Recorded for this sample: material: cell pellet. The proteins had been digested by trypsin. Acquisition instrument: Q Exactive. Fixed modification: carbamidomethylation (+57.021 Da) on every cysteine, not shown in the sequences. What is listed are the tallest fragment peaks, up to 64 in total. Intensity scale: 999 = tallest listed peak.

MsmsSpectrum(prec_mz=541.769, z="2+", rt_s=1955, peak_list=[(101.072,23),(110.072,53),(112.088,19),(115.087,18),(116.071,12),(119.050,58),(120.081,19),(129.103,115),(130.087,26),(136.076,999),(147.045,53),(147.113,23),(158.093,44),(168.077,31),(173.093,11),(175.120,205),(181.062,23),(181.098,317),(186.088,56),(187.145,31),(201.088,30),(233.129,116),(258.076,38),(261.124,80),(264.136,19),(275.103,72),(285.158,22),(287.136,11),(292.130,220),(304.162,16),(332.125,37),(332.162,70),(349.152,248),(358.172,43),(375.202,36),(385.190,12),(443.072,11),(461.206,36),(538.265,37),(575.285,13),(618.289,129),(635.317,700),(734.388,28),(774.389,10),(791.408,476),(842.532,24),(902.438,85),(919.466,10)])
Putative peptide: YQGVPYAER [high]
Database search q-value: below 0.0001 | Measured neutral mass: 1081.523 Da | Residues whose order the peaks leave open: none
Peak annotations: 175.12 [y1]; 304.16 [y2]; 375.20 [y3]; 538.27 [y4]; 635.32 [y5]; 734.39 [y6]; 791.41 [y7]; 919.47 [y8]; 292.13 [b2]; 349.15 [b3]; 158.09 [y1-NH3]; 287.14 [y2-NH3]; 358.17 [y3-NH3]; 261.12 [y4-NH3++]; 618.29 [y5-NH3]; 902.44 [y8-NH3]; 275.10 [b2-NH3]; 332.13 [b3-NH3]; 264.14 [a2]; 173.09 [int. AE-CO]; 186.09 [int. QG]; 201.09 [int. AE]; 285.16 [int. QGV]; 332.16 [int. PYA]; 461.21 [int. PYAE]; 101.07 [imm(Q)]; 112.09 [imm(R-NH3)]; 136.08 [imm(Y)]